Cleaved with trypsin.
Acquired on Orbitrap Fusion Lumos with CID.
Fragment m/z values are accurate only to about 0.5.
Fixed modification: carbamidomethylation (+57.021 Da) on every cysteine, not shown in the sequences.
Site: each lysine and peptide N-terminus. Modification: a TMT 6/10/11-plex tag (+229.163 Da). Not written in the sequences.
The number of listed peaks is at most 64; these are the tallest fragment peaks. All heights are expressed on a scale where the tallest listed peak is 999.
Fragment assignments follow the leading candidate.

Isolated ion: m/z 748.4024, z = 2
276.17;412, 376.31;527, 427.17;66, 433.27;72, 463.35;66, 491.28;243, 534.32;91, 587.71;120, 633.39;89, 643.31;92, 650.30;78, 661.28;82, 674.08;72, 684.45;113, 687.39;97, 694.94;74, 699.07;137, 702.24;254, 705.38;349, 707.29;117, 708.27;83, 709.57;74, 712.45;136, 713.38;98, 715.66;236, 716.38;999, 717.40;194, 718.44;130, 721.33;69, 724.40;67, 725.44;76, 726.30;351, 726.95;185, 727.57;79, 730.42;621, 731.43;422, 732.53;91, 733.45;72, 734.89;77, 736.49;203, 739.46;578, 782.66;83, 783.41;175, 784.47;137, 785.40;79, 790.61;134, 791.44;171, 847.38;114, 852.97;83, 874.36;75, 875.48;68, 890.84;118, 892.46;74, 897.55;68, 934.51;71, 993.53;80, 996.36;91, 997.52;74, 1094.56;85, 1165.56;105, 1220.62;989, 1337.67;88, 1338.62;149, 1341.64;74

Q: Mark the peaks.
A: 276.17: y2 | 791.44: y7 | 892.46: y8 | 993.53: y9 | 1094.56: y10 | 1165.56: y11 | 705.38: b5 | 1220.62: b10 | 874.36: y8-H2O | 687.39: b5-H2O | 739.46: p-H2O^2+

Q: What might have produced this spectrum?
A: TATTTPGFVDTR
Confidence: 99%
Also possible: -